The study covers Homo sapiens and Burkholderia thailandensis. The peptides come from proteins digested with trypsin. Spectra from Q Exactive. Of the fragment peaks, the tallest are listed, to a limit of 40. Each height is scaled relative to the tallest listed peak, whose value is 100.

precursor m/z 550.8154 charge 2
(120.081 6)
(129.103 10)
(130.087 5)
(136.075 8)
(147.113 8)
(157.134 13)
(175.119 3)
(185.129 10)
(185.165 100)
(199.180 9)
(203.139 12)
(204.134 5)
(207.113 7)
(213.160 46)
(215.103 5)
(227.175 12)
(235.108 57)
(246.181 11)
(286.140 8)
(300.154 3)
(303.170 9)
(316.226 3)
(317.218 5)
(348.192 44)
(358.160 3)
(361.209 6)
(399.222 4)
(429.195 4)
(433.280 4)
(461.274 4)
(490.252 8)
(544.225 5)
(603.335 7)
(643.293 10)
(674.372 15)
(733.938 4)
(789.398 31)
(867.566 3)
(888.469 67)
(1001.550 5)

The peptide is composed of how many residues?
It has 10 residues.

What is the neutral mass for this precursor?
From (m/z − 1.00728) × 2 we get 1099.616 Da.

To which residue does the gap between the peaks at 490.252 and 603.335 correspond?
The match is leucine or isoleucine (L/I): gap 113.083, residue mass 113.084.

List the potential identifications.
#1 VIVDALEDVK (0.99)

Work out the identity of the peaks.
129.103 (y1-H2O) | 130.087 (y1-NH3) | 147.113 (y1) | 157.134 (int AL-CO) | 185.129 (int AL) | 185.165 (a2) | 213.160 (b2) | 215.103 (int VD) | 246.181 (y2) | 286.140 (int VDA) | 300.154 (int DAL) | 358.160 (int LED) | 361.209 (y3) | 399.222 (int IVDA) | 429.195 (int DALE) | 490.252 (y4) | 603.335 (y5) | 674.372 (y6) | 789.398 (y7) | 888.469 (y8) | 1001.550 (y9)

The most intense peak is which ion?
Peak at m/z 185.165, assigned a2: the first 2 residues (VI), charge 1+, minus CO.